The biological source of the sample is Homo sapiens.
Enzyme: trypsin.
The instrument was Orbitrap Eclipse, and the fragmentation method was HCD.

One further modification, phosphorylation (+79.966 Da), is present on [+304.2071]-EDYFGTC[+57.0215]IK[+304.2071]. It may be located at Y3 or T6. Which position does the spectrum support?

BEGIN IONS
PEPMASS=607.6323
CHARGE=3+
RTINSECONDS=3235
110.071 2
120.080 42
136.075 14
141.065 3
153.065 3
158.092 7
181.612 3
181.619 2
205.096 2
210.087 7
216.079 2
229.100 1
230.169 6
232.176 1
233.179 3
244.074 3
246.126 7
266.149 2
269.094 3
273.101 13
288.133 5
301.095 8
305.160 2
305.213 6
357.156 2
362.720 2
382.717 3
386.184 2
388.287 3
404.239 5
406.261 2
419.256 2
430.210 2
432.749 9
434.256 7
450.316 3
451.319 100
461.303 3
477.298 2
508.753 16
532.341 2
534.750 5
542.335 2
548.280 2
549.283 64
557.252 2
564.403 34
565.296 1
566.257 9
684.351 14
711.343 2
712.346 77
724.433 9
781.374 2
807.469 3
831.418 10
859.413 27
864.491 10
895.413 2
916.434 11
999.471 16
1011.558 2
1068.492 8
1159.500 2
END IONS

The fragment evidence, b3 at 712.346, b4 at 859.413 and b5 at 916.434, agrees with T6 but not with Y3. It sits on T6: [+304.2071]-EDYFGT[+79.9663]C[+57.0215]IK[+304.2071].

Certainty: confident
Marked peaks: 120.080 imm(F); 136.075 imm(Y); 205.096 int. FG; 305.213 cleaved tag; 362.720 y3^2; 404.239 y4-98^2; 406.261 a1; 432.749 y5-98^2; 434.256 b1; 451.319 y1; 549.283 b2; 564.403 y2; 684.351 a3; 712.346 b3; 724.433 y3; 807.469 y4-98; 831.418 a4; 859.413 b4; 864.491 y5-98; 916.434 b5; 999.471 b6-98; 1011.558 y6-98; 1159.500 b7-98